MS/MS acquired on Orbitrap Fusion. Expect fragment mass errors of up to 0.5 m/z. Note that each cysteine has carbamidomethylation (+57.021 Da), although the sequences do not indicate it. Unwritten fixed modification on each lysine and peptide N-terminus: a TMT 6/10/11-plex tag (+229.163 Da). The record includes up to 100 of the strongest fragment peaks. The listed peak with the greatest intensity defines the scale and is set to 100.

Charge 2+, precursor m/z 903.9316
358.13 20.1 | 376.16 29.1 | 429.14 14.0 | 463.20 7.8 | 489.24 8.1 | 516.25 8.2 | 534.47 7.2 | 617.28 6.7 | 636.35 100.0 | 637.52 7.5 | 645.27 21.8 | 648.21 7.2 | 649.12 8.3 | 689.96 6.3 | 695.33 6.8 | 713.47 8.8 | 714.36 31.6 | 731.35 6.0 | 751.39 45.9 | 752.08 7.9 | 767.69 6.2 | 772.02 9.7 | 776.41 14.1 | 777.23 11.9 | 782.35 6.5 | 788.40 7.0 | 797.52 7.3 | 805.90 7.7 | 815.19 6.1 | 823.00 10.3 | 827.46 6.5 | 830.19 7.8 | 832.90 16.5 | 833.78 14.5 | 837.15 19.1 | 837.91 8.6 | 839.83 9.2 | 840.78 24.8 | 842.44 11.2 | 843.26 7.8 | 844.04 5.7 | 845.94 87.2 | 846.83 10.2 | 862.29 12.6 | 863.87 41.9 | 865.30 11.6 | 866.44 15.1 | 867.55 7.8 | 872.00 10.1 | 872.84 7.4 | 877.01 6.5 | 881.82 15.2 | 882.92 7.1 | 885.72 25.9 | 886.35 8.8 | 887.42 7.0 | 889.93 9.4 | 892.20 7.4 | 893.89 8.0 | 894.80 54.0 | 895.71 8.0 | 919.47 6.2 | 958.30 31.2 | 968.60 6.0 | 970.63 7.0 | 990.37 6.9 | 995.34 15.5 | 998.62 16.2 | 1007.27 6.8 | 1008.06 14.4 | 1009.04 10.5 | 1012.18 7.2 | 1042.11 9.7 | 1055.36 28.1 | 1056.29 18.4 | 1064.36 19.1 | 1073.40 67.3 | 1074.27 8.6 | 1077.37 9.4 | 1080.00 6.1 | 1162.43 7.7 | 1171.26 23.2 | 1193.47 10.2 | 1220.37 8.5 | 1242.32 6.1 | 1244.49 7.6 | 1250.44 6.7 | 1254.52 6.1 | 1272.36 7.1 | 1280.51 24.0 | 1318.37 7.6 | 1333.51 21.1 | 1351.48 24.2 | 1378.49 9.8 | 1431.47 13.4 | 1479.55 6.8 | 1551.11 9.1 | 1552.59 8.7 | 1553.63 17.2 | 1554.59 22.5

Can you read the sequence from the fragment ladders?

Precursor m/z 903.9316 at 2+ works out to 1805.849 Da neutral mass.

y ions read from the C-terminal end; the starting point is water plus a proton (19.018):
y1 376.16: +357.14 = K(+229.16)
y2 489.24: +113.08 = L/I
y3 636.35: +147.11 = F
y4 751.39: +115.04 = D
y5 866.44: +115.05 = D
y6 995.34: +128.90 = E
y(n) 1162.43: +167.09 = a gap, left open
y(n) 1378.49: +216.06 = a gap that may be D + T, or E + S (this step gives no order)
From the last y ion up to MH+: 428.37 = a gap that may be A + Q, after taking off the terminal +229.16 (this step gives no order)

We read the b series from the N-terminus, starting from a proton (1.007):
b1 358.13: +357.12 = Q with the terminal +229.16
b2 429.14: +71.01 = A
b3 516.25: +87.11 = S
b4 645.27: +129.02 = E
b(n) 1171.26: +525.99 = a gap, left open
b(n) 1318.37: +147.11 = F
b(n) 1431.47: +113.10 = L/I
From the final b ion to the full peptide (MH+, water subtracted): 357.38 = K(+229.16)

These steps get as far as QASE{167.09}EDDFLK, leaving the gaps open. L is written for L/I.

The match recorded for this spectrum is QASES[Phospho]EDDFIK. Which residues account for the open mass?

S[Phospho] accounts for the 167.09 gap (calc. 166.998).
Peptide mass: 1805.849 Da (calculated).

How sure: confident
Fragment assignments: b1 358.13; y1 376.16; b2 429.14; y2 489.24; b3 516.25; a4 617.28; y3 636.35; y3 M+1 637.52; b4 645.27; y9 2+ 689.96; b5-H3PO4 714.36; y4 751.39; y5 866.44; y5 M+1 867.55; prec-H2O 2+ 894.80; b7-H3PO4 958.30; y6 995.34; b8-H3PO4 1073.40; b8-H3PO4 M+1 1074.27; y7 1162.43; b8 1171.26; y8-H3PO4 1193.47; b9-H3PO4 1220.37; y9-H3PO4 1280.51; b9 1318.37; b10-H3PO4 1333.51; y10-H3PO4 1351.48; y9 1378.49; b10 1431.47